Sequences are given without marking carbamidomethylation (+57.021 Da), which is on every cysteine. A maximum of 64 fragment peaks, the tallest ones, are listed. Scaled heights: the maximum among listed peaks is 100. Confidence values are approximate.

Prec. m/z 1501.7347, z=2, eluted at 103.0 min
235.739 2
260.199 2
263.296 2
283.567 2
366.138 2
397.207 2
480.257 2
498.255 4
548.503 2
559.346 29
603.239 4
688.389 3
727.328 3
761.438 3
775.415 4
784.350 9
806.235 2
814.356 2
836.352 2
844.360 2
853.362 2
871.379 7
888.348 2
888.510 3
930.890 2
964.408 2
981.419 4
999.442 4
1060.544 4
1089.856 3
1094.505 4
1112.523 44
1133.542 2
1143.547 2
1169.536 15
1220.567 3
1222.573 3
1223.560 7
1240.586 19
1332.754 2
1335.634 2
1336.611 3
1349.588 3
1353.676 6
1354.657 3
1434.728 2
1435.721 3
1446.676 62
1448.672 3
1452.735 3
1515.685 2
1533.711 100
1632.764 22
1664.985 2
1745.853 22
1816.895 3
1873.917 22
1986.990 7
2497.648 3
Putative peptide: QVSVTNDGSQLGALVSPECGDLSEPTTLK (confidence 0.99)
Modifications: only the fixed ones | Monoisotopic mass: 3001.4550 Da | Precursor mass error: -0.1 ppm | Matched intensity: 83% | Bond coverage: 14 of 28 | From protein: IQ motif and SEC7 domain-containing protein 1 (IQSEC1, Q6DN90) | Position in protein: 196-224 | Protein's organism: Homo sapiens | Measured neutral mass: 3001.455 Da
What each peak is: {"y(2) +LK": 260.199, "y(5) +PTT": 559.346, "y(6) +E": 688.389, "y(7) +S": 775.415, "y(8) +L": 888.510, "y(10) +GD": 1060.544, "y(11) +C": 1220.567, "y(13) +PE": 1446.676, "y(14) +S": 1533.711, "y(15) +V": 1632.764, "y(16) +L": 1745.853, "y(17) +A": 1816.895, "y(18) +G": 1873.917, "y(19) +L": 1986.990, "y(14)-H2O": 1515.685, "y(26)-H2O 2+": 1335.634, "b(4)-NH3": 397.207, "b(5)-NH3": 498.255, "b(7)-NH3": 727.328, "b(8)-NH3": 784.350, "b(9)-NH3": 871.379, "b(10)-NH3": 999.442, "b(11)-NH3": 1112.523, "b(12)-NH3": 1169.536, "b(13)-NH3": 1240.586, "b(14)-NH3": 1353.676, "b(15)-NH3": 1452.735}

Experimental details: The sample is from Homo sapiens. Protease: trypsin. MS/MS fragmentation: HCD.